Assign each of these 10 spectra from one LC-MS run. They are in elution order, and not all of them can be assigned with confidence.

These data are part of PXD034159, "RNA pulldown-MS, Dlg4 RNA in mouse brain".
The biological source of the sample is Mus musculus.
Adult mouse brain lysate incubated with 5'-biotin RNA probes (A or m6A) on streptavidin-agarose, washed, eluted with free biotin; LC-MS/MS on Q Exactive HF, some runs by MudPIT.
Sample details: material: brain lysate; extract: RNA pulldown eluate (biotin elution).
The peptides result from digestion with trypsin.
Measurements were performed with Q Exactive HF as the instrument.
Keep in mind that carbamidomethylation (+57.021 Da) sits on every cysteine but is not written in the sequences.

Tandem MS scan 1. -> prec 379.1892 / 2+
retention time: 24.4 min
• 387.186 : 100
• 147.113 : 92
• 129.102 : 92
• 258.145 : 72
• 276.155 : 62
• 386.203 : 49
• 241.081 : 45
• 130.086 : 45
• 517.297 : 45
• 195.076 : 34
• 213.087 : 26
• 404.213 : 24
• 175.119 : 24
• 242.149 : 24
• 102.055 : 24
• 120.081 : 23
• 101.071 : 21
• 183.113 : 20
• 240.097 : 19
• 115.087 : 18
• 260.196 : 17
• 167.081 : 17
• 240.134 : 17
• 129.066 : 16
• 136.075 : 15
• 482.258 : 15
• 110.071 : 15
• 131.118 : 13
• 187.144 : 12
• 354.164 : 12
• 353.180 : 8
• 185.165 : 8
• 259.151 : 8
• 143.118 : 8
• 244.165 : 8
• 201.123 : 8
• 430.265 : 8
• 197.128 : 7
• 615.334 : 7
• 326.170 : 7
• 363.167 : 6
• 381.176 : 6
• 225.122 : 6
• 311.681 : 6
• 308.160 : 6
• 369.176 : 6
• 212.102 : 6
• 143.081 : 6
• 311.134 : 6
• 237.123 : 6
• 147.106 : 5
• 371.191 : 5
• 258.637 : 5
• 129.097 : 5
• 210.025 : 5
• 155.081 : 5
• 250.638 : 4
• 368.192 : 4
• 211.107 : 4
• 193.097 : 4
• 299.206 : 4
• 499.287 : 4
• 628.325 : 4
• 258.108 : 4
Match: DPDVSPK
Match probability: 0.40
Next best: nothing close
Peaks accounted for:
y1 +K: 147.11
y2 +P: 244.17
y4 +VS: 430.27
b2 +DP: 213.09
y1-H2O: 129.10
y1-NH3: 130.09
b2-H2O: 195.08

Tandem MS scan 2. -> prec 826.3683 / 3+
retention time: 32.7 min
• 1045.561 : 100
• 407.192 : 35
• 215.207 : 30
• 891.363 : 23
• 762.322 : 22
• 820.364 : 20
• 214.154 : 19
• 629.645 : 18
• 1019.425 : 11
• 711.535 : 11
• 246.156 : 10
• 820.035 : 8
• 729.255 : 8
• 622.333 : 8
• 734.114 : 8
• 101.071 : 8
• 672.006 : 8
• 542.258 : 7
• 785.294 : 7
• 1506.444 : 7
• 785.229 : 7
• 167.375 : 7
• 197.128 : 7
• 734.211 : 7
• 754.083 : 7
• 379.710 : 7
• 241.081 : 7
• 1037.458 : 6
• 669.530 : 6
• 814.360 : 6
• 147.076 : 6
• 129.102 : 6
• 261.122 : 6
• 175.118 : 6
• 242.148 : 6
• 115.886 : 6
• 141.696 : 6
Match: unidentified

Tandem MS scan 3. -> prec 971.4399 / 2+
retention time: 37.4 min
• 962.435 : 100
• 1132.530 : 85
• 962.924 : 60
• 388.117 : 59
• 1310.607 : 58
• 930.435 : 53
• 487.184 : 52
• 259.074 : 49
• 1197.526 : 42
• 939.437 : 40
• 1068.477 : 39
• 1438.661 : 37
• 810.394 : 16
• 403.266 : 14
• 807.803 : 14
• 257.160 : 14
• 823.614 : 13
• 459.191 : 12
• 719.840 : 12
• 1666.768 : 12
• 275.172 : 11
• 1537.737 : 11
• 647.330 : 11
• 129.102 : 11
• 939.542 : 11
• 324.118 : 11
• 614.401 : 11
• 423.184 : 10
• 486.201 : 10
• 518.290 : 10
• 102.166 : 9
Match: QM[Oxidation]EVQLEEEYEDKQK
Match probability: 0.99
Next best: nothing close
Peaks accounted for:
y2 +QK: 275.17
y3 +K: 403.27
y4 +D: 518.29
y5 +E: 647.33
y6 +Y: 810.39
y7 +E: 939.44
y8 +E: 1068.48
y9 +E: 1197.53
y10 +L: 1310.61
y11 +Q: 1438.66
y11++: 719.84
y12 +V: 1537.74
y13 +E: 1666.77
y1-H2O: 129.10
y2-H2O: 257.16
b2-NH3: 259.07
b3-NH3: 388.12
b4-H2O: 486.20
b4-NH3: 487.18
prec-H2O++: 962.44
prec-NH3++: 962.92

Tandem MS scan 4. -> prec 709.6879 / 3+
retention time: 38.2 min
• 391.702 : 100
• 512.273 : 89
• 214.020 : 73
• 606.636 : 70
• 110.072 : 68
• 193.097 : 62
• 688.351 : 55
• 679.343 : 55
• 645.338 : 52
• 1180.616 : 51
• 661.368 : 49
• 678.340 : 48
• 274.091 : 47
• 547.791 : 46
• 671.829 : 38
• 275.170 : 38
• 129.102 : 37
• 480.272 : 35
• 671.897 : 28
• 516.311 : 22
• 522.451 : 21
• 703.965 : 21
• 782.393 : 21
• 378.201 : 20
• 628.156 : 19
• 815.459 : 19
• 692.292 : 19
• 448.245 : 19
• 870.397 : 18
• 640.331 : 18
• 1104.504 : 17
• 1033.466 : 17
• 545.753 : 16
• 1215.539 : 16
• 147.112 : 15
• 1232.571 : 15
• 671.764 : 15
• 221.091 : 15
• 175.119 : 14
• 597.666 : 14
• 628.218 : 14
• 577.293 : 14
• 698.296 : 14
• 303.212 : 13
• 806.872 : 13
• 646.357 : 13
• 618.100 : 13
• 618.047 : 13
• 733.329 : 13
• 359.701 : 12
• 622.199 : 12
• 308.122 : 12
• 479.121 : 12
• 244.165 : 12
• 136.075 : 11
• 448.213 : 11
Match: unknown

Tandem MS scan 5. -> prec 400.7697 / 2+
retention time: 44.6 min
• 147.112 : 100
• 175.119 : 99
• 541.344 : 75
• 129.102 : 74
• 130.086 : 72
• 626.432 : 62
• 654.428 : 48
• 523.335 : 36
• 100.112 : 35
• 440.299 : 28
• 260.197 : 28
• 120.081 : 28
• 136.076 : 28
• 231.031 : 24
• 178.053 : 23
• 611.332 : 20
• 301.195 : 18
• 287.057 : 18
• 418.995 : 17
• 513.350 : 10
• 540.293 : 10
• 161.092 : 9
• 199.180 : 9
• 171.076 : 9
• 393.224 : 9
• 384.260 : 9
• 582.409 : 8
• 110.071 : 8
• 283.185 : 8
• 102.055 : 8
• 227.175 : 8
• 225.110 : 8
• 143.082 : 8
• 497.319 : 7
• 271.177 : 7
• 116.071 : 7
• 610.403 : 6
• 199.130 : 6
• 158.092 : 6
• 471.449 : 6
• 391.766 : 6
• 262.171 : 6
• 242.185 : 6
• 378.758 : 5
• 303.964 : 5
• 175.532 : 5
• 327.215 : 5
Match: unassigned

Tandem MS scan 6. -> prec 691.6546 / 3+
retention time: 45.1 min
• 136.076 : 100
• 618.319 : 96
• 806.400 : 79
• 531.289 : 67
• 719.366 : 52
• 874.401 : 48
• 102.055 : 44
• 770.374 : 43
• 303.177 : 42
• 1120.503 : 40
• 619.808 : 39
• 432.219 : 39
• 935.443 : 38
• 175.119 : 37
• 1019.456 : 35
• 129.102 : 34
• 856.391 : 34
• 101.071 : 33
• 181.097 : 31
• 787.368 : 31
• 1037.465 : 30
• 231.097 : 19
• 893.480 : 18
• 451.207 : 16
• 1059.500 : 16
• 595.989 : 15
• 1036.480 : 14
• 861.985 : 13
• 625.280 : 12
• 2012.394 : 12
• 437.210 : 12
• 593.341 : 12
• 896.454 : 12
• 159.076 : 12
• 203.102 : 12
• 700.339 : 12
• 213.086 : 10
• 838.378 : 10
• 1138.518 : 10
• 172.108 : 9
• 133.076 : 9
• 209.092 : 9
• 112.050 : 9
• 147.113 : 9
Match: [Gln->pyro-Glu]-QPPGSHLSSYTESTSVEQR
Match probability: 0.99
Next best: nothing close
Peaks accounted for:
y1 +R: 175.12
y2 +Q: 303.18
y3 +E: 432.22
y4 +V: 531.29
y5 +S: 618.32
y6 +T: 719.37
y7 +S: 806.40
y8 +E: 935.44
y9 +T: 1036.48
b2 +[Gln->pyro-Glu]-QP: 209.09
b7: 700.34
b8 +S: 787.37
b9 +S: 874.40
b10 +Y: 1037.47
b11 +T: 1138.52
b9-H2O: 856.39
b10-H2O: 1019.46
b11-H2O: 1120.50
b12-H2O++: 625.28
a2: 181.10
int TE-CO: 203.10
int TE-H2O: 213.09
int TE: 231.10
imm(Q): 101.07
imm(E): 102.06
imm(Y): 136.08

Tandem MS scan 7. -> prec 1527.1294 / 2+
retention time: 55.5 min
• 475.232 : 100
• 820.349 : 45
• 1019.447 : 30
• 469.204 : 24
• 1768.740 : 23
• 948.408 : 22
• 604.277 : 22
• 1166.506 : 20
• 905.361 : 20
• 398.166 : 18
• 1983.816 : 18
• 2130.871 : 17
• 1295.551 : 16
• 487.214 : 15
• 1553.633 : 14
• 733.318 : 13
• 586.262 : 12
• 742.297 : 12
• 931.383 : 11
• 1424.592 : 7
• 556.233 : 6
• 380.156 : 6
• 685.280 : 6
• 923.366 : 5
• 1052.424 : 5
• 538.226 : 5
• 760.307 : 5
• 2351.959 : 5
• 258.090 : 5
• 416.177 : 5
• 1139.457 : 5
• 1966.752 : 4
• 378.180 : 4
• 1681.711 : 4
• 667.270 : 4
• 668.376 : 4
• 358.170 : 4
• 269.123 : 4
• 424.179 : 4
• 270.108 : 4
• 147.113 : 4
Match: EGTQASEGYFSQSQEEEFAQSEEPCAK
Match probability: 0.99
Next best: nothing close
Peaks accounted for:
y1 +K: 147.11
y3 +CA: 378.18
y4 +P: 475.23
y5 +E: 604.28
y6 +E: 733.32
y7 +S: 820.35
y8 +Q: 948.41
y9 +A: 1019.45
y10 +F: 1166.51
y11 +E: 1295.55
y12 +E: 1424.59
y13 +E: 1553.63
y14 +Q: 1681.71
y15 +S: 1768.74
y17 +SQ: 1983.82
y18 +F: 2130.87
b4: 416.18
b5 +A: 487.21
b8 +SEG: 760.31
b9 +Y: 923.37
y5-H2O: 586.26
y8-NH3: 931.38
b3-H2O: 270.11
b4-H2O: 398.17
b5-H2O: 469.20
b6-H2O: 556.23
b7-H2O: 685.28
b8-H2O: 742.30
b9-H2O: 905.36
b10-H2O: 1052.42
b11-H2O: 1139.46
int PC: 258.09
int GTQA: 358.17

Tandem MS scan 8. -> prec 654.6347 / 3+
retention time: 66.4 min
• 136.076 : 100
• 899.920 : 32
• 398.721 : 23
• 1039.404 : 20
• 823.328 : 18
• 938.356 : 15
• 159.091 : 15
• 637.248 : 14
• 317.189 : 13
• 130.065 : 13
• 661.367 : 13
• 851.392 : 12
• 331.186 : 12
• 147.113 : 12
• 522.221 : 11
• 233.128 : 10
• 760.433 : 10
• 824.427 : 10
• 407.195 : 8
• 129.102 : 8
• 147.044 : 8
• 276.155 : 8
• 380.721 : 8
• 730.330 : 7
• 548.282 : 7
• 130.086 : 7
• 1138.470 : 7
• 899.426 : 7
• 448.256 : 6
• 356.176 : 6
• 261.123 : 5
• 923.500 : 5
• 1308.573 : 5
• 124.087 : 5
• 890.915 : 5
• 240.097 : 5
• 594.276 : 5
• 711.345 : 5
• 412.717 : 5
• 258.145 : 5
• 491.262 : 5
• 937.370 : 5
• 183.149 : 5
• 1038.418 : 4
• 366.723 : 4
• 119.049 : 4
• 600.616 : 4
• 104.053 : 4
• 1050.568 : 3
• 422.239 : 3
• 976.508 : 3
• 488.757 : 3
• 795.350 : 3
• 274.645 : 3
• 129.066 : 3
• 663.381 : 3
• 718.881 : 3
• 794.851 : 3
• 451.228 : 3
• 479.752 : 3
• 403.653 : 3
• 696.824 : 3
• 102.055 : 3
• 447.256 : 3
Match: unidentified
Part of the spectrum fits: YPIEHGIITNWDDMEK, 3+, precursor 654.31. Ions: y1 147.11, b2 261.12, y2 276.16, y3 407.20, y4 522.22, y5 637.25, y6 823.33, b8 923.50, y7 937.37, y8 1038.42

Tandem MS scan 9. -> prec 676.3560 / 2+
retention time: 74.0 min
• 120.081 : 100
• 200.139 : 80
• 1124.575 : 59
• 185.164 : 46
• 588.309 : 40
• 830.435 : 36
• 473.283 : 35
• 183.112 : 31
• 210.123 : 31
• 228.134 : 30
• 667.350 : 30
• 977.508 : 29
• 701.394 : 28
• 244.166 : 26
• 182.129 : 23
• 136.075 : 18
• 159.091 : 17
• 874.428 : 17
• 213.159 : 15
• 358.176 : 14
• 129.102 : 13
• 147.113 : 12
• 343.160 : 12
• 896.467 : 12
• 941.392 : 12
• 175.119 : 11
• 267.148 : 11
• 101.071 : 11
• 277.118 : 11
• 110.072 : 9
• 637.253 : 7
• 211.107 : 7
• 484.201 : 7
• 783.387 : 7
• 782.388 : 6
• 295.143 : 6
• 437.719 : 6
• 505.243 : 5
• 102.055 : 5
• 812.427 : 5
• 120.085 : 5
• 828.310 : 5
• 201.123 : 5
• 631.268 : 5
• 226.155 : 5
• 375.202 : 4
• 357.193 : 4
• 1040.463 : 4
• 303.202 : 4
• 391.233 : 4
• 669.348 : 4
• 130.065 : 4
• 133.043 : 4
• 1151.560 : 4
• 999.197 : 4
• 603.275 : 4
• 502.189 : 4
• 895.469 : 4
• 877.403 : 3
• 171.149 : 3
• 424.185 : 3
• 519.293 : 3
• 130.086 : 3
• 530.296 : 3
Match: no peptide assigned
Part of the spectrum fits: VLGFCHYYLPEEQFPK, 3+, precursor 676.33. Ions: y1 147.11, b2 213.16, y2 244.17, y3 391.23, y4 519.29, y7 874.43, b7 877.40, b8 1040.46

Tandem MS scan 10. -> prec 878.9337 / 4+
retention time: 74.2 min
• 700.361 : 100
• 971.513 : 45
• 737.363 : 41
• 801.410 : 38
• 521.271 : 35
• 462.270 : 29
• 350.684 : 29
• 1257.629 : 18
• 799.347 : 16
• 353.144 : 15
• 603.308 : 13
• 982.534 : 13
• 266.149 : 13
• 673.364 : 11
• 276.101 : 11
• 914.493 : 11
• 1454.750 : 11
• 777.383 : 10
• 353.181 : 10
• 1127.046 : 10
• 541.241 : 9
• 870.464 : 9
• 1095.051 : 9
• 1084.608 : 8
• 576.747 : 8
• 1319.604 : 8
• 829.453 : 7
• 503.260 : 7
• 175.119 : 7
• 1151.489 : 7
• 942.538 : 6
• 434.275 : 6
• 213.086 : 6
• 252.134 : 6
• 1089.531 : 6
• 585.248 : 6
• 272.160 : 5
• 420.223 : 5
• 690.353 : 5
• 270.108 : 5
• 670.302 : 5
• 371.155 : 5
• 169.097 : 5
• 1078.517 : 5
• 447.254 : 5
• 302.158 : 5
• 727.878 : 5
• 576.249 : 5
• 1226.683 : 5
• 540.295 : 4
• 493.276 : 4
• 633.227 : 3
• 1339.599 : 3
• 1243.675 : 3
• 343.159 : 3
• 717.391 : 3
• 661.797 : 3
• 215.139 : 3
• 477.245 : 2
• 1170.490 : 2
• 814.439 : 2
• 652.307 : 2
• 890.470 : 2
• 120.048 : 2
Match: none found
Part of the spectrum fits: GAM[Oxidation]PPAPVPPGTPAPPGPATMM[Oxidation]PDGTLGLTPPTTER, 4+, precursor 878.18. Ions: y1 175.12, b3 276.10, b6 541.24, y5 603.31, y6 700.36, b8 737.36, y7 801.41, y8 914.49, y9 971.51, b14 1257.63, y14 1454.75